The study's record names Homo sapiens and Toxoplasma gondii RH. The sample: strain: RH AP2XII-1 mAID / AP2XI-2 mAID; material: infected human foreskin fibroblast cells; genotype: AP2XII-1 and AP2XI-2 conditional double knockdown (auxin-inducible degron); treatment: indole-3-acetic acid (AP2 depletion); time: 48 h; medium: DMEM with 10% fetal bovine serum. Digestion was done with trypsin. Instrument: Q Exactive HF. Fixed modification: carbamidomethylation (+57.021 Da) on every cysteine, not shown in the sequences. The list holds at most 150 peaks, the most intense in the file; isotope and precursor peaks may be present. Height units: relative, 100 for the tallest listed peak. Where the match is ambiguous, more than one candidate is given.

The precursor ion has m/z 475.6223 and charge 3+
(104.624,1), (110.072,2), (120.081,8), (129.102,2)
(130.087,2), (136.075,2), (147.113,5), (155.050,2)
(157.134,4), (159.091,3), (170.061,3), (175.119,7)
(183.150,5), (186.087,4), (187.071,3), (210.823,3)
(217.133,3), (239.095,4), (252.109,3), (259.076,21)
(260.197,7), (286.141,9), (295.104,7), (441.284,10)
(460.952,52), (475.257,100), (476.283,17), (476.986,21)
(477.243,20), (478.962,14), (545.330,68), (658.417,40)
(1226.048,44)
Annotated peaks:
147.113,y1
260.197,y2
545.330,y5
658.417,y6
129.102,y1-H2O
130.087,y1-NH3
441.284,y8-H2O++
157.134,a2
286.141,int GEV
Match: ALQGVGQLIGEVLK
ID confidence: 90%
Runners-up: none
Elemental formula: C64H113N17O19
Mass error: +3.6 ppm
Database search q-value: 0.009
Protein: 26S proteasome regulatory ATPase subunit,putative (BN1205_068990, B9PN40)
Residues whose order the peaks leave open: A1-L8, G10-V12